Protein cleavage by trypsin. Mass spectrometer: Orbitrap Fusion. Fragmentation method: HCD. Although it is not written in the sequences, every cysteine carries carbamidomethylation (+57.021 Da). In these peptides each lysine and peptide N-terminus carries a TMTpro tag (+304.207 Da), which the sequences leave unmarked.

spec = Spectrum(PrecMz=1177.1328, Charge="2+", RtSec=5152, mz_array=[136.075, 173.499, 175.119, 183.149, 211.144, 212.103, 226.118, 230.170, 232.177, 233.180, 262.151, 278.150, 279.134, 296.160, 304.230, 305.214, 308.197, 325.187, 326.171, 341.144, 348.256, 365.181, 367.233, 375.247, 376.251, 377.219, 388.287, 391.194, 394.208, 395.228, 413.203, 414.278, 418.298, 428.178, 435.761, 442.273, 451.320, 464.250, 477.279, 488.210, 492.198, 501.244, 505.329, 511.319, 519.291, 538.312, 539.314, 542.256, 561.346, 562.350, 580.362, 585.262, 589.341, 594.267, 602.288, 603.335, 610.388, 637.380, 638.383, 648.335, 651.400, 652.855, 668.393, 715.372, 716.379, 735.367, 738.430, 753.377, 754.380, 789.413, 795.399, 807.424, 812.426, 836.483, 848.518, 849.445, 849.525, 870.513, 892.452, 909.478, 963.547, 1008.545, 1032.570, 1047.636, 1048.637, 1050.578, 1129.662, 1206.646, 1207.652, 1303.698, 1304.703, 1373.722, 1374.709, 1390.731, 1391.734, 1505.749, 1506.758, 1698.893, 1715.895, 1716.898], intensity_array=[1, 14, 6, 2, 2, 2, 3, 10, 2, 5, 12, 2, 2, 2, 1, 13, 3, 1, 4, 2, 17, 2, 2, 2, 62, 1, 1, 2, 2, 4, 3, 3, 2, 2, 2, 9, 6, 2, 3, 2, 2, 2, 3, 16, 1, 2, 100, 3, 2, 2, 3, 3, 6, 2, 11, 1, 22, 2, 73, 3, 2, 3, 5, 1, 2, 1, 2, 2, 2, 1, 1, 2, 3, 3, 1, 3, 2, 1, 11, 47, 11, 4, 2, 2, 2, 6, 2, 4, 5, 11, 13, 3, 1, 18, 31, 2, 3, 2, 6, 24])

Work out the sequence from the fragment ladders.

The precursor m/z of 1177.1328 at charge 2+ translates to a neutral mass of 2352.251 Da.

y ions, from the C-terminus, starting at water plus a proton (19.018):
y1 175.119: +156.101 = R
y2 262.151: +87.032 = S
y3 391.194: +129.043 = E
y5 602.288: +211.094 = a gap that could be N + P
y6 715.372: +113.084 = L/I
y7 812.426: +97.054 = P
y8 909.478: +97.052 = P
y9 1008.545: +99.067 = V
y11 1206.646: +198.101 = a gap that could be P + T
y12 1303.698: +97.052 = P
y13 1390.731: +87.033 = S
y14 1505.749: +115.018 = D
y16 1715.895: +210.146 = a gap that could be L/I + P
From the final y ion to the full peptide (MH+): 637.36 = a gap that could be F + W, after taking off the terminal +304.21

Here is the b series, read from the N-terminus and starting from a proton (1.007):
b1 376.251: +375.244 = A with the terminal +304.21
b2 539.314: +163.063 = Y
b3 638.383: +99.069 = V
b5 848.518: +210.135 = a gap that could be L/I + P
b6 963.547: +115.029 = D
b7 1050.578: +87.031 = S

The steps fix AYV[210.135 Da]DSP[198.101 Da]VPPL[211.094 Da]ESR, where a mass stands for residues that they leave open. L = Leu or Ile.

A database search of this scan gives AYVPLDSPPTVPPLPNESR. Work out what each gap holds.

210.135 = PL (calculated 210.137)
198.101 = PT (calculated 198.100)
211.094 = PN (calculated 211.096)
The whole peptide comes to 2352.265 Da, against 2352.251 measured.

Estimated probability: 90%
Labelled peaks: 175.12: y1; 262.15: y2; 391.19: y3; 602.29: y5; 715.37: y6; 812.43: y7; 909.48: y8; 1008.55: y9; 1206.65: y11; 1303.70: y12; 1390.73: y13; 1505.75: y14; 753.38: y14(2+); 1715.90: y16; 376.25: b1; 539.31: b2; 638.38: b3; 848.52: b5; 963.55: b6; 1050.58: b7; 488.21: y4-NH3; 585.26: y5-NH3; 795.40: y7-NH3; 892.45: y8-NH3; 849.45: y16-H2O(2+); 1032.57: b7-H2O; 348.26: a1; 511.32: a2; 610.39: a3; 183.15: internal PL-CO; 211.14: internal PL; 212.10: internal PN; 278.15: internal PPT-H2O; 296.16: internal PPT; 308.20: internal PPL; 325.19: internal LPN; 326.17: internal PLD; 341.14: internal PNE; 395.23: internal PPTV; 413.20: internal PLDS; 428.18: internal PNES; 519.29: internal PPLPN; 648.34: internal PPLPNE; 136.08: Imm-Y; 305.21: intact tag; 1207.65: y11 iso1; 1304.70: y12 iso1; 1506.76: y14 iso1